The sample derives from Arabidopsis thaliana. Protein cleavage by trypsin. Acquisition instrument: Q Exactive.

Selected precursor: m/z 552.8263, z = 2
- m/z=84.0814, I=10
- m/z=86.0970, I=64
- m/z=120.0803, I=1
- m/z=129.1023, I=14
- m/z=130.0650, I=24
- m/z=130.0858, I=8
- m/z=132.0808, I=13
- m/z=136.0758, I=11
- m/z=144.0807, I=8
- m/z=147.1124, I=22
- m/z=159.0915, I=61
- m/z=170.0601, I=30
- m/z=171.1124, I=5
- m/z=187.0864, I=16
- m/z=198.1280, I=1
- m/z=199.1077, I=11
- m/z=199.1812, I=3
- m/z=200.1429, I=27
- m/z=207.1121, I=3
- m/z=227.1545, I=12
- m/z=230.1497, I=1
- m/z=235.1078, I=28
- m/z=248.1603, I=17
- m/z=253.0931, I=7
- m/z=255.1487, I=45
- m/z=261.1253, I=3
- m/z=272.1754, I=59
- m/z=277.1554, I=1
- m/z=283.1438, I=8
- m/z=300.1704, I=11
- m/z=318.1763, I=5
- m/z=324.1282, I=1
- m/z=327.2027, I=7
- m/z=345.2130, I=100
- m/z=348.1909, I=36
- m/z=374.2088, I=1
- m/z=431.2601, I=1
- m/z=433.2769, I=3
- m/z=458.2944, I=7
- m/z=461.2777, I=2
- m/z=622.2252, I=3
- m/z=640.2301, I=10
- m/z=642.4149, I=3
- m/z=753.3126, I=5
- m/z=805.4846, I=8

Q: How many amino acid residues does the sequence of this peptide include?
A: Peptide length = 9 residues.

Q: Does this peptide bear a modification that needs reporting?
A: Nope.

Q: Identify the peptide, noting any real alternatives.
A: WLYALIPTK, confident, 99%

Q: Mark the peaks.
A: 84.0814 = K-NH3 immonium, 86.0970 = L/I immonium, 129.1023 = y1-H2O, 130.0858 = y1-NH3, 136.0758 = Y immonium, 147.1124 = y1, 159.0915 = W immonium, 171.1124 = int(PT-CO), 199.1077 = int(PT), 207.1121 = int(YA-CO), 230.1497 = y2-H2O, 235.1078 = int(YA), 248.1603 = y2, 272.1754 = a2, 277.1554 = int(LY), 300.1704 = b2, 327.2027 = y3-H2O, 345.2130 = y3, 348.1909 = int(LYA), 458.2944 = y4, 461.2777 = int(LYAL), 642.4149 = y6, 805.4846 = y7
Probably mixed in: DHADSNIVIM(ox)LIGNK (3+, m/z 552.62): 253.0931 = b2, 318.1763 = y3, 324.1282 = b3, 431.2601 = y4, 640.2301 = b6, 753.3126 = b7